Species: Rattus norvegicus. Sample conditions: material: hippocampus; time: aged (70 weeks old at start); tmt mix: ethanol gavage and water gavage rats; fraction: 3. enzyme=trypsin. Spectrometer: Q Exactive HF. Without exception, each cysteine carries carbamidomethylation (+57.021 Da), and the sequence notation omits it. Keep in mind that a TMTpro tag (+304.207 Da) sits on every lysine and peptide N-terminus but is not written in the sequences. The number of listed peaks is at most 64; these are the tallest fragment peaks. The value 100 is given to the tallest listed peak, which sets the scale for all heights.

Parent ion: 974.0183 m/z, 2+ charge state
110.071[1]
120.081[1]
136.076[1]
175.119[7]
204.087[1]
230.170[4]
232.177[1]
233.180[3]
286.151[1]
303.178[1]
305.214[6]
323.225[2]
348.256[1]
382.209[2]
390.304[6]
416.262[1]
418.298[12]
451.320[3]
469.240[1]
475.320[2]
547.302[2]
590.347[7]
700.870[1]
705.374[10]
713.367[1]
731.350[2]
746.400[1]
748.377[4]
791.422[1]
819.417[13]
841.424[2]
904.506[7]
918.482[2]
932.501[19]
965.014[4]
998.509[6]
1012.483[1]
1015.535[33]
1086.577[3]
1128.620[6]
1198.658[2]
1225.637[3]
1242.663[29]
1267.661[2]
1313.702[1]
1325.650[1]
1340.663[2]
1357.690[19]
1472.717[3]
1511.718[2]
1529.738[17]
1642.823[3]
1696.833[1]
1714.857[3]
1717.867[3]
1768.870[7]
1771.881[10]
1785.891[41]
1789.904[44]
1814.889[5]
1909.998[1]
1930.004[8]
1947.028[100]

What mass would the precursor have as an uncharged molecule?
1946.022 Da [(m/z − 1.00728) × 2].

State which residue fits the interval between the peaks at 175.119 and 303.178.
Between the peaks lies a gap of 128.059, matching glutamine (Q), for which the residue mass is 128.059.

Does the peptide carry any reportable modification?
No reportable modification.

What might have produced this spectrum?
{"IGDDNLPGINSMLQR": 0.99}

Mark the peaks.
175.119 is y1, 303.178 is y2, 416.262 is y3, 547.302 is y4, 748.377 is y6, 918.482 is y8, 1015.535 is y9, 1128.620 is y10, 1242.663 is y11, 1357.690 is y12, 1472.717 is y13, 1529.738 is y14, 418.298 is b1, 475.320 is b2, 590.347 is b3, 705.374 is b4, 819.417 is b5, 932.501 is b6, 1086.577 is b8, 1313.702 is b10, 286.151 is y2-NH3, 731.350 is y6-NH3, 998.509 is y9-NH3, 1225.637 is y11-NH3, 1340.663 is y12-NH3, 1511.718 is y14-H2O, 390.304 is a1, 791.422 is a5, 904.506 is a6, 965.014 is prec-H2O++, 1947.028 is prec, 382.209 is int. NLPG, 469.240 is int. PGINS, 305.214 is cleaved tag

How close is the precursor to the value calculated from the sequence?
The calculated m/z comes out at 974.0181, for an error of +0.2 ppm.

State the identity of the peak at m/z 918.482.
m/z 918.482 is due to y8, that is, the last 8 residues (GINSMLQR), charge 1+.

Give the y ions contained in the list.
y1, y2, y3, y4, y6, y8, y9, y10, y11, y12, y13 and y14.

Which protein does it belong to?
Microtubule-associated protein 1B (Map1b, P15205), residues 312 to 326.